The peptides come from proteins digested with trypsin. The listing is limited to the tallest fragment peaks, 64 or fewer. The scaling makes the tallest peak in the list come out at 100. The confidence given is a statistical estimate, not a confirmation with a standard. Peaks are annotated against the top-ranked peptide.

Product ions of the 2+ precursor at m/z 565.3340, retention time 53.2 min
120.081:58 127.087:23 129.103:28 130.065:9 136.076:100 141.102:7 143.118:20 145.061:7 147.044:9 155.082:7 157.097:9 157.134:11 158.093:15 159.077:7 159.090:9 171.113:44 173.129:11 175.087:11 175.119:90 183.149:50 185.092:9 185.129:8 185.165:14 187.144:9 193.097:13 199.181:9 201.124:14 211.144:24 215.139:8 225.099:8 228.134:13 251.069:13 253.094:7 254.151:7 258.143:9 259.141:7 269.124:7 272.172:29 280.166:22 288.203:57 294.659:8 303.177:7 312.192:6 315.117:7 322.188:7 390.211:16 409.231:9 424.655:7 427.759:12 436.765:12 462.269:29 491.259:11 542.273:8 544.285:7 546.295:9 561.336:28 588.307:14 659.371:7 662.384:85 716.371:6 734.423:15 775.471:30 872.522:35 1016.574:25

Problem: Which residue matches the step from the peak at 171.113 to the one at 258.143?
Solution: Subtraction gives 87.030, which matches the residue mass of serine (S) (87.032).

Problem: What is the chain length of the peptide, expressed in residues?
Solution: Its length is 11 residues.

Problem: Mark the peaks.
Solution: y1 +R = 175.119 | y4 +SVT = 462.269 | y5 +V = 561.336 | y6 +T = 662.384 | y7 +L = 775.471 | y8 +P = 872.522 | y8(2+) = 436.765 | y10 +GS = 1016.574 | b2 +IG = 171.113 | b3 +S = 258.143 | y1-17 = 158.093 | y2-17 = 259.141 | y8-18(2+) = 427.759 | a2 = 143.118 | int PLT = 312.192

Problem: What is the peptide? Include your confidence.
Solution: IGSPLTVSVTR
Confidence in the match: high, 99%

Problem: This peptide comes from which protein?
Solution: Cilia- and flagella-associated protein 43 (PTSG_09206, F2UN09, Salpingoeca rosetta), residues 679 to 689.

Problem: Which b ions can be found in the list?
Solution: b2 and b3.

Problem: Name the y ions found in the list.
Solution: y1, y4, y5, y6, y7, y8 and y10.